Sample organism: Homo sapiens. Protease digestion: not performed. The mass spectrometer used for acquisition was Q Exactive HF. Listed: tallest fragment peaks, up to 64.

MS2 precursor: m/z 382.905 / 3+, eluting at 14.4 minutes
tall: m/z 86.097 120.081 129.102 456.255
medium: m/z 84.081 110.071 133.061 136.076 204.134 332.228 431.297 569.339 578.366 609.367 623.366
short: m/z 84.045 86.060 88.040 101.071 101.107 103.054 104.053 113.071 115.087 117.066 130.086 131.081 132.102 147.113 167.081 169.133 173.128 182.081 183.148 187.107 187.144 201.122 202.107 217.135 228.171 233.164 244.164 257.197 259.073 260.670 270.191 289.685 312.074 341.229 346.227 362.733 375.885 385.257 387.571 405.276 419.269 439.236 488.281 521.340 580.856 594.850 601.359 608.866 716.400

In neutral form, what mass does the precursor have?
1145.693 Da, obtained as 3 × (m/z − 1.00728).

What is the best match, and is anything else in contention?
RIADIFVKKG (almost certain)

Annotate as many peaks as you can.
imm. K-17 = 84.081, imm. L/I = 86.097, imm. D = 88.040, imm. K = 101.107, imm. F = 120.081, y2-17 = 187.107, y2 = 204.134, int(VK) = 228.171, int(KK) = 257.197, b2 = 270.191, y5^2+ = 289.685, y3 = 332.228, b3 = 341.229, y6^2+ = 346.227, y4 = 431.297, b4 = 456.255, b5 = 569.339, y5 = 578.366, b6 = 716.400